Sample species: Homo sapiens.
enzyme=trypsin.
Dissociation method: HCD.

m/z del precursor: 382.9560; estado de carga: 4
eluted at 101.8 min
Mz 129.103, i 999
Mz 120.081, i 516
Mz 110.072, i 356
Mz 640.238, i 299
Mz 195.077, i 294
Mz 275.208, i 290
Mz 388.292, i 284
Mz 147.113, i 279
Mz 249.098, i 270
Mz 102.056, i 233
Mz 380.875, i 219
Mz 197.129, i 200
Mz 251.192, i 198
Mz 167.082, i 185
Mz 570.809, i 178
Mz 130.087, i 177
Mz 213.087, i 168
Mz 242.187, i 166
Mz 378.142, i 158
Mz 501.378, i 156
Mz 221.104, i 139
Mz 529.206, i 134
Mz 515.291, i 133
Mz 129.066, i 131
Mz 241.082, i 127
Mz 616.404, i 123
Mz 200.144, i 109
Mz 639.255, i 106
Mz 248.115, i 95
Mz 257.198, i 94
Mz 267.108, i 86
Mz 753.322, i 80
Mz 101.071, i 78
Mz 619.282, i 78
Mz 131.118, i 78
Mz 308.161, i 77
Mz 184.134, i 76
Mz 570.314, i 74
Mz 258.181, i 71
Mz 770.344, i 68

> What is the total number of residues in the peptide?
Residues: 12.

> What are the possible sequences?
EELQHEFDLLKK [almost certain]

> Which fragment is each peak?
101.071 = Q immonium | 102.056 = a1 | 110.072 = H immonium | 120.081 = F immonium | 129.103 = y1-H2O | 130.087 = y1-NH3 | 147.113 = y1 | 241.082 = b2-H2O | 242.187 = internal LK | 249.098 = internal HE-H2O | 251.192 = y4 2+ | 257.198 = y2-H2O | 258.181 = y2-NH3 | 267.108 = internal HE | 275.208 = y2 | 388.292 = y3 | 501.378 = y4 | 515.291 = y8 2+ | 529.206 = internal HEFD | 570.314 = y9-H2O 2+ | 570.809 = y9-NH3 2+ | 616.404 = y5 | 619.282 = b5-H2O